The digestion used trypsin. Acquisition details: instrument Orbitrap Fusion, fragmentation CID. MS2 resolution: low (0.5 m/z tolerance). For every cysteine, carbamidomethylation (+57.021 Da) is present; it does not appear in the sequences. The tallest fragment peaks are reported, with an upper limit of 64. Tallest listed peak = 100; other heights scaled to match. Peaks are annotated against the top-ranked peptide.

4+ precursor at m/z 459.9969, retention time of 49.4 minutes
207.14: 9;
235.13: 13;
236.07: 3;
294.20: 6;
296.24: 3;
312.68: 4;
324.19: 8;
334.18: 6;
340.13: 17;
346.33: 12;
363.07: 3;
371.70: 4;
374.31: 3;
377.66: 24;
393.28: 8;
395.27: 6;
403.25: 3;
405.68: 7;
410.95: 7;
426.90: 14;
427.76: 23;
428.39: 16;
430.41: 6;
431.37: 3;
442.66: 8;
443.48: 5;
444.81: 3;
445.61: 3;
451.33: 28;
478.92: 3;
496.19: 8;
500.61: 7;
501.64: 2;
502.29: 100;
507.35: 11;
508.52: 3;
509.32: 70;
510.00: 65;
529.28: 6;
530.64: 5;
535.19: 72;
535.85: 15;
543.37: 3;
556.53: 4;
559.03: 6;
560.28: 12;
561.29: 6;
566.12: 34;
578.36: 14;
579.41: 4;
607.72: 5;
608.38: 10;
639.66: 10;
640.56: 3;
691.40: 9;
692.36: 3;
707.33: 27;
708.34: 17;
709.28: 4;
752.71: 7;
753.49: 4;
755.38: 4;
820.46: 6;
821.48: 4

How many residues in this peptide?
Its length is 15 residues.

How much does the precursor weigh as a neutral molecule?
Computed: 1835.958 Da. Method: (m/z − 1.00728) × 4.

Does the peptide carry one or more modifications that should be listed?
None.

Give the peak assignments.
207.14 a2 | 235.13 b2 | 334.18 b3 | 340.13 y8+++ | 377.66 y9+++ or y6++ | 426.90 y10+++ | 427.76 y7++ | 430.41 y3 | 502.29 y12+++ | 509.32 y8++ | 535.19 y13+++ | 560.28 b5 | 561.29 b5 13C | 566.12 y9++ | 639.66 y10++ | 707.33 b6 | 820.46 b7 | 821.48 b7 13C

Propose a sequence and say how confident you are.
YAVPEFLYTEHGVRR
Est. probability: 99%

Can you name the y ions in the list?
y3, y7, y8, y9, y10, y12 and y13.

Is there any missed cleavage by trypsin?
1 found, after R14.